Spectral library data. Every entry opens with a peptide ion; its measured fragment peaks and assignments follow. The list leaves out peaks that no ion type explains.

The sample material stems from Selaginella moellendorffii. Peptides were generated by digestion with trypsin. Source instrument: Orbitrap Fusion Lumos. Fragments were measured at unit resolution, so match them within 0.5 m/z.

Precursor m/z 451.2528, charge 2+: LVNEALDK
185.18|15.6 a2
213.27|10.9 b2
262.34|2.9 y2
327.31|3.0 b3
375.38|3.2 y3
442.18|10.2 parent-H2O^2
446.42|4.3 y4
527.34|2.2 b5
575.49|10.8 y5
576.49|3.1 y5 isotope
640.53|2.3 b6
689.57|100.0 y6
690.49|34.5 y6 isotope
788.62|5.7 y7
789.59|2.6 y7 isotope
How sure: confident